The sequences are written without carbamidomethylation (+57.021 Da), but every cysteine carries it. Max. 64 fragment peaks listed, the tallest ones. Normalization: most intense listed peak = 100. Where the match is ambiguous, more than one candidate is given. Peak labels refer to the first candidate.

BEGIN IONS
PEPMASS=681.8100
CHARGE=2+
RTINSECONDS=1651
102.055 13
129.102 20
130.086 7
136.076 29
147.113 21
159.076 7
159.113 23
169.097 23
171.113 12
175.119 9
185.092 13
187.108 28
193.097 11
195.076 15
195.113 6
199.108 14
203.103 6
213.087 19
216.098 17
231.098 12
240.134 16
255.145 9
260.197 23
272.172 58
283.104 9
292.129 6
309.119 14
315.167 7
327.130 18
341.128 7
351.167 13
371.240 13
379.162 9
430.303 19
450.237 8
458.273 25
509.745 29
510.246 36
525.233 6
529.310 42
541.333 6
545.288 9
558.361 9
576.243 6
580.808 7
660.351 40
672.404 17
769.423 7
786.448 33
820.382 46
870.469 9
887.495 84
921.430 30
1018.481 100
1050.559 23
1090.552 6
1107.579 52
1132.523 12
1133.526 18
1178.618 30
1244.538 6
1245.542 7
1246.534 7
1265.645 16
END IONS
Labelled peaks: 175.12 -> y1 +R | 272.17 -> y2 +P | 371.24 -> y3 +V | 458.27 -> y4 +S | 529.31 -> y5 +A | 660.35 -> y6 +M | 820.38 -> y7 +C | 921.43 -> y8 +T | 1018.48 -> y9 +P | 509.75 -> y9 2+ | 1132.52 -> y10 +N | 231.10 -> b2 +ET | 255.15 -> y2-NH3 | 213.09 -> b2-H2O | 327.13 -> b3-H2O | 525.23 -> b5-H2O | 102.06 -> a1 | 203.10 -> a2 | 510.25 -> y9 2+ 13C
Assignment: ETNPTCMASVPR, almost certain, 99%
Modified residues: only the fixed ones
Molecular formula: C54H91N17O20S2
Precursor mass error: -1.0 ppm
Bonds covered: 10 of 11
Precursor neutral mass: 1361.605 Da
Residues whose order the peaks leave open: E1-T2

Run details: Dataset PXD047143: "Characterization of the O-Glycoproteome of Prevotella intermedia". organism=Prevotella intermedia ATCC 25611 = DSM 20706. Sample conditions: strain: ATCC 25611. Protein digestion was performed with trypsin. MS instrument: Orbitrap Fusion Lumos.